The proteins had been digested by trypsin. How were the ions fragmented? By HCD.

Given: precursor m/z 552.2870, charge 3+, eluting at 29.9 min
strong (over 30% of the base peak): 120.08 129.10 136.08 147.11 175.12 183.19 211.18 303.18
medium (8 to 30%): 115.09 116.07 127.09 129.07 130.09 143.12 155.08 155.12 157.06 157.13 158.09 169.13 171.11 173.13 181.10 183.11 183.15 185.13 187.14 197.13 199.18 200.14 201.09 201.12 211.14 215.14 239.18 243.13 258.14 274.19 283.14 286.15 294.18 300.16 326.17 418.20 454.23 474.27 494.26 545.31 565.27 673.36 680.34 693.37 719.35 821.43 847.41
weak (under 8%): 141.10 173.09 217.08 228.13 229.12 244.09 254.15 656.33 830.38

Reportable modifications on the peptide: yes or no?
Modifications to report: none.

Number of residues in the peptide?
It has 16 residues.

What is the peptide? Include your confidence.
PVEQSDAAAIQAAEVR
Conf.: 99%
Alternatives: nothing close

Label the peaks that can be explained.
y(1)-NH3 158.09; a(2) 169.13; y(1) 175.12; b(2) 197.13; y(2) 274.19; b(3) 326.17; b(4) 454.23; y(4) 474.27; y(5) 545.31; y(6)-NH3 656.33; y(6) 673.36